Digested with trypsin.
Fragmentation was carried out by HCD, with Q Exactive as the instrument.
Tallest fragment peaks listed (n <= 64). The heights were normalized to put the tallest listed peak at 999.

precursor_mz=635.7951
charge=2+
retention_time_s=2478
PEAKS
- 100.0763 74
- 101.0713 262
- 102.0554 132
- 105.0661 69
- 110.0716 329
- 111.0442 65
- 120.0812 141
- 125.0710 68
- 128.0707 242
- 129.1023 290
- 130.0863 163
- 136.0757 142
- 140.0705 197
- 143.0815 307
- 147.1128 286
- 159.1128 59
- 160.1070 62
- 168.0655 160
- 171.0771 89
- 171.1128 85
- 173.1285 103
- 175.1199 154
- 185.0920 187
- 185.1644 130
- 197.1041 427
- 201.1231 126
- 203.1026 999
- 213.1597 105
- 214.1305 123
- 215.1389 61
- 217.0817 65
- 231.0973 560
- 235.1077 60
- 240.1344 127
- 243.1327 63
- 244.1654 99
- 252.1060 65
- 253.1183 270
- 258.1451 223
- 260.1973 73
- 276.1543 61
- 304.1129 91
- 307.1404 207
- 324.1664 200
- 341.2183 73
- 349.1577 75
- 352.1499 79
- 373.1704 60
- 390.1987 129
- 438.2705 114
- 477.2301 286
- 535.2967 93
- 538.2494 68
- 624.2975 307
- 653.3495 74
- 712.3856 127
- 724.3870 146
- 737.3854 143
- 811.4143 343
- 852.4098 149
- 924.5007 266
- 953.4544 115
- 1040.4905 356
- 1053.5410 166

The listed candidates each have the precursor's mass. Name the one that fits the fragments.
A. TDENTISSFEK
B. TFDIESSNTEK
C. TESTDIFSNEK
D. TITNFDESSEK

Final answer: C, TESTDIFSNEK. The number of matched b and y ions is 4 for A, 3 for B, 10 for C and 3 for D.

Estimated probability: 99%
Explained peaks: 102.06 immonium E, 120.08 immonium F, 129.10 y(1)-18, 130.09 y(1)-17, 147.11 y(1), 203.10 a(2), 231.10 b(2), 258.15 y(2)-18, 276.15 y(2), 304.11 STD internal, 373.17 y(3)-17, 390.20 y(3), 477.23 y(4), 624.30 y(5), 737.39 y(6), 852.41 y(7), 953.45 y(8), 1040.49 y(9)